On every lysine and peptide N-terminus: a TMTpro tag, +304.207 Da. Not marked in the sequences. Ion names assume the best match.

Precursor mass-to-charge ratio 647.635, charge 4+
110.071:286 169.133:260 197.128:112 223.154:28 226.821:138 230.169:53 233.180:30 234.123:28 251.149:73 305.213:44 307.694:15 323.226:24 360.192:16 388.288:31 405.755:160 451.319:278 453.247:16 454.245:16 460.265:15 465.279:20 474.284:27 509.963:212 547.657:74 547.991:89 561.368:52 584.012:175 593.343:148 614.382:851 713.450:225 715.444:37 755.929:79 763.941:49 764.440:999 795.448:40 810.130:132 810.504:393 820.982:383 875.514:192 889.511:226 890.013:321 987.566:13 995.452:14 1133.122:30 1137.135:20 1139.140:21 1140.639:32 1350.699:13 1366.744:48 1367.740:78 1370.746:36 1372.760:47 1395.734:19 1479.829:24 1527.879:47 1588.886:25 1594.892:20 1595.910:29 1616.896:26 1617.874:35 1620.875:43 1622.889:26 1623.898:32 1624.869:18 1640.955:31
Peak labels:
y1: 451.319
y2: 614.382
y2^2: 307.694
y3: 713.450
y4: 810.504
y4^2: 405.755
y5^2: 474.284
b4^2: 561.368
b7: 1527.879
b7^2: 764.440
b7^3: 509.963
b8: 1640.955
b8^2: 820.982
b8^3: 547.657
b9^2: 889.511
b9^3: 593.343
b11^2: 987.566
b7-NH3^2: 755.929
int PV-CO: 169.133
int PV: 197.128
int LH-CO: 223.154
int LH: 251.149
int PVY: 360.192
imm(H): 110.071
intact tag: 305.213
b8^3 iso1: 547.991
b9^2 iso1: 890.013
What it could be:
  KLRDQYDLHPVYK: 99%
Calculated mass: 2586.5104 Da
Bonds covered: 7 of 12
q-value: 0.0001

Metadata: The digestion used trypsin. Data acquired on Orbitrap Fusion Lumos.